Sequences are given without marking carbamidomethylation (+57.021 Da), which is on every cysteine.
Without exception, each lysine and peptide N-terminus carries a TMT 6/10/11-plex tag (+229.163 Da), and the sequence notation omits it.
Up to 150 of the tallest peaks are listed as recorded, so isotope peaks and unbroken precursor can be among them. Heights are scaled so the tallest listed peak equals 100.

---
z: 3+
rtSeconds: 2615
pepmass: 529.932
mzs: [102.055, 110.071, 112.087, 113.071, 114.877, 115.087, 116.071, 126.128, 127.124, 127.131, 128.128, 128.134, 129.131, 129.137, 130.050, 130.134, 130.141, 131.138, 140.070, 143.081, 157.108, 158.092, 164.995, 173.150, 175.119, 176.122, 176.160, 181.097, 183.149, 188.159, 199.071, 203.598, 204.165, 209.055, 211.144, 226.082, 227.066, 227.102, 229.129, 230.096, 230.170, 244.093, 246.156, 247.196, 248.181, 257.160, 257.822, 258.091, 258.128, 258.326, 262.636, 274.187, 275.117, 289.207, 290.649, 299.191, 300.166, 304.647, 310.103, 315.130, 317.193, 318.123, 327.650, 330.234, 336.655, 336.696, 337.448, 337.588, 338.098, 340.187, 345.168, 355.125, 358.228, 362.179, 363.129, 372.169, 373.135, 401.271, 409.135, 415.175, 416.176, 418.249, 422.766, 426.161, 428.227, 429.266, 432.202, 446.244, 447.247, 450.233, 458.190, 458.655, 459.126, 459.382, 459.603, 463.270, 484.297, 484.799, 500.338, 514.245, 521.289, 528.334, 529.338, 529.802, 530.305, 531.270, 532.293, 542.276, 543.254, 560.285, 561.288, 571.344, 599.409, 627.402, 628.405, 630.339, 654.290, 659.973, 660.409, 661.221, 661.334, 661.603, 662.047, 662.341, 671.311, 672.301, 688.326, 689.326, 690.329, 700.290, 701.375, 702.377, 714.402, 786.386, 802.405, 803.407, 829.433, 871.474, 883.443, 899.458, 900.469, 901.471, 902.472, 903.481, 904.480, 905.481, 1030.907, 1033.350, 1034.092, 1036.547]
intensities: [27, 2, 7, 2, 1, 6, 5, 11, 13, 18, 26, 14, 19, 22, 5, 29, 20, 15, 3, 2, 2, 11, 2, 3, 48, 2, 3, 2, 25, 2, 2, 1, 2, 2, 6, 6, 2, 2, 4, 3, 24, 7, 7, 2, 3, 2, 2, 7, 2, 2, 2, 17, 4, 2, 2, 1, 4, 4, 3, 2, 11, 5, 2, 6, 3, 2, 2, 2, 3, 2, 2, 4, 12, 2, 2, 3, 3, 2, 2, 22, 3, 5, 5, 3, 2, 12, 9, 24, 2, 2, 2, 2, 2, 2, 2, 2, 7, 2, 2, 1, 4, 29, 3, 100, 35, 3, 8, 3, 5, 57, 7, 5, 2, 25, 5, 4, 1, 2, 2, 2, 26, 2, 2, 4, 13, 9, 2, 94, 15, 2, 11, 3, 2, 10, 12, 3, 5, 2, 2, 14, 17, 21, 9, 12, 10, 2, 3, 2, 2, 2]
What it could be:
1. SENEPIENEAAR (99%)
Modified residues: only the fixed ones
Elemental formula: C62[13C]4H107N18[15N]O26
Bond coverage: 7 of 11
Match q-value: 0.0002
Taxon: Mus musculus
Measured neutral mass: 1586.774 Da
Fragment annotation:
  175.12 y1
  246.16 y2
  317.19 y3
  802.41 y7
  450.23 y8^2+
  446.24 b2
  560.29 b3
  689.33 b4
  786.39 b5
  157.11 y1-H2O
  158.09 y1-NH3
  229.13 y2-NH3
  300.17 y3-NH3
  428.23 y4-H2O
  336.66 y6-NH3^2+
  542.28 b3-H2O
  672.30 b4-NH3
  289.21 a1
  418.25 a2
  532.29 a3
  661.33 a4
  115.09 int AA-CO
  143.08 int AA
  183.15 int PI-CO
  211.14 int PI
  226.08 int EN-H2O
  227.10 int EP
  244.09 int EN
  315.13 int NEA
  340.19 int EPI
  355.13 int ENE-H2O
  373.14 int ENE
  102.06 imm(E)
  112.09 imm(R-NH3)
  230.17 whole tag
  126.13 reporter
  127.12 reporter
  127.13 reporter
  128.13 reporter
  128.13 reporter
  129.13 reporter
  129.14 reporter
  130.13 reporter
  130.14 reporter
  131.14 reporter
  176.12 y1 isotope
  447.25 b2 isotope
  561.29 b3 isotope
  662.34 a4 isotope
  690.33 b4 isotope
  803.41 y7 isotope

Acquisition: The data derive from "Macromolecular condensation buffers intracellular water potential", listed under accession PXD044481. This one is from Mus musculus. Sample details: material: primary lung fibroblasts; tmt channels: control, hypoosmotic, hyperosmotic, low temperature, high temperature (duplicates) mixed in one run. Protease used: trypsin. The spectra come from Q Exactive, and fragmentation was by HCD.